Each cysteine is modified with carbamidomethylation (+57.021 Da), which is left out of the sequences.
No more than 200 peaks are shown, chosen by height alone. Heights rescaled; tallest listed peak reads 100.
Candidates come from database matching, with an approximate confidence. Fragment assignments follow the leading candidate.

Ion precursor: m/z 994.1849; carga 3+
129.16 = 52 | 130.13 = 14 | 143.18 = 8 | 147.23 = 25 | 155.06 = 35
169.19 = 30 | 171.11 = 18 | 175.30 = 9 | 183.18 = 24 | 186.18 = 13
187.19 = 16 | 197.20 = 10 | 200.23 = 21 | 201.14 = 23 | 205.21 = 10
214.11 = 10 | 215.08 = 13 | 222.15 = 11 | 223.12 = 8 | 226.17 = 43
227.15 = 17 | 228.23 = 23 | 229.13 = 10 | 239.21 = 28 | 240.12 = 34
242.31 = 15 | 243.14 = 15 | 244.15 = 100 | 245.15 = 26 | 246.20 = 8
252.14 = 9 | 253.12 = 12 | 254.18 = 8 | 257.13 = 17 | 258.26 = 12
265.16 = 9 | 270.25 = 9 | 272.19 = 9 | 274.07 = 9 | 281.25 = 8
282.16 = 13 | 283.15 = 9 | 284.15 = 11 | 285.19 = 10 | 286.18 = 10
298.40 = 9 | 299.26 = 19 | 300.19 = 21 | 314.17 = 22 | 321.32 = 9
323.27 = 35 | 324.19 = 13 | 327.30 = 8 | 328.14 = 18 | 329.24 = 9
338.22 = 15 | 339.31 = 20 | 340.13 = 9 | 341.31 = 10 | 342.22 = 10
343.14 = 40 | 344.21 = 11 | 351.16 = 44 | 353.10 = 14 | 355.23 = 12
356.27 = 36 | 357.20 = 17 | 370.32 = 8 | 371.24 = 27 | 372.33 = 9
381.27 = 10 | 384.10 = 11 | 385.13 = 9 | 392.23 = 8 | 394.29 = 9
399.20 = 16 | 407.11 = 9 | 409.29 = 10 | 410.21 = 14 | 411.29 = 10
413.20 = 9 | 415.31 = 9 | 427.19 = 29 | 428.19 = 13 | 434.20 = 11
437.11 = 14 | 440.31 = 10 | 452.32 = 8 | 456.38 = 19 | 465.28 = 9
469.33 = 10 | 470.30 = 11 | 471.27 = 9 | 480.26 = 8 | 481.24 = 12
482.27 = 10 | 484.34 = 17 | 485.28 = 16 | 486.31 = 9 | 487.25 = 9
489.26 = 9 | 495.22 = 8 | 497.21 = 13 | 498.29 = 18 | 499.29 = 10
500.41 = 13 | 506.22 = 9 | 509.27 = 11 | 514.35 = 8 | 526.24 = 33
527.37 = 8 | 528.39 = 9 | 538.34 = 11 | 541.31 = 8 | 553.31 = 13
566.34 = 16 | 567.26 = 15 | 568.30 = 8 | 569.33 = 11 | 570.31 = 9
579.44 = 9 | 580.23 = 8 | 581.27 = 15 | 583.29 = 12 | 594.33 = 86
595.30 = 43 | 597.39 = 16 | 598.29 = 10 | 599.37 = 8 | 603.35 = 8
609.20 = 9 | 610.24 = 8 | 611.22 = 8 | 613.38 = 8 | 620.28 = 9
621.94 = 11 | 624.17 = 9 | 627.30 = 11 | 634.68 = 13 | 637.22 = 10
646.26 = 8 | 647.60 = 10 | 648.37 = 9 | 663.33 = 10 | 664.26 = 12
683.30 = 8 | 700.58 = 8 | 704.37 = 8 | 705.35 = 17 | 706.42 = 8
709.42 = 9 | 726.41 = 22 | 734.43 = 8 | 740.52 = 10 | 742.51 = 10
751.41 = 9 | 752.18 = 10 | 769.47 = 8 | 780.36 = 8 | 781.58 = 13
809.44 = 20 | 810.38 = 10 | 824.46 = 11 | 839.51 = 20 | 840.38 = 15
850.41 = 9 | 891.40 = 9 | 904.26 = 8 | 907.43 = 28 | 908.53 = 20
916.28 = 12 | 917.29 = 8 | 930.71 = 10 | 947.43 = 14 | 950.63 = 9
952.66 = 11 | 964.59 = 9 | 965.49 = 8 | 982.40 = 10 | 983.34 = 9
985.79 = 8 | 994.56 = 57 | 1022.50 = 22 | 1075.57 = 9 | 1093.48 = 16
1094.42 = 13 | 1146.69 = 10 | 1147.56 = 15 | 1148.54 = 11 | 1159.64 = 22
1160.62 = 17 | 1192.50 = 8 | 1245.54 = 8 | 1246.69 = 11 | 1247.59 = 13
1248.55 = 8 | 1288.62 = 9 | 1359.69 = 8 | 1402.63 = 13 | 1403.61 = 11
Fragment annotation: 129.16 b2++ or y1-H2O, 226.17 y2-H2O, 240.12 b2-NH3, 244.15 y2, 257.13 b2, 338.22 b3-H2O, 343.14 y3, 356.27 b3, 410.21 b4-NH3, 427.19 b4, 440.31 y4, 480.26 y5-NH3, 497.21 y5, 509.27 b5-NH3, 526.24 b5, 527.37 b5 isotope, 594.33 y6, 595.30 y6 isotope, 597.39 b6, 704.37 y7-H2O, 726.41 b7, 740.52 b14++, 751.41 y15++, 839.51 b8, 850.41 y9, 907.43 y10, 908.53 y10 isotope, 950.63 y19++, 1022.50 y11, 1159.64 y12, 1160.62 y12 isotope, 1288.62 y13, 1402.63 y14, 1403.61 y14 isotope
Possible identities:
  KQVAVAELLENVGQVNEHDGGAQPGPVPK (prob. 99%)
Mods: none
Matched intensity: 29%
Backbone bonds with an ion: 20 of 28
Observed mass: 2979.533 Da
Order not shown by the fragments: K1-Q2, L9-E10, N11-Q14, G21-Q23, P28-K29

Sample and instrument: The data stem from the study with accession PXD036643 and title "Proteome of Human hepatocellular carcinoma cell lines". Sample origin: Homo sapiens. Sample details: run type: fraction series; strain: HCCLM3; material: cultured cells; health: hepatocellular carcinoma; medium: DMEM with 10% fetal bovine serum; extract: whole-cell lysate tryptic peptides, high-pH reversed-phase fractionated; fraction: 4. Protein digestion was performed with trypsin. How were the spectra acquired? On Q Exactive HF, using HCD. The fragment scans are low resolution (about ±0.5 m/z).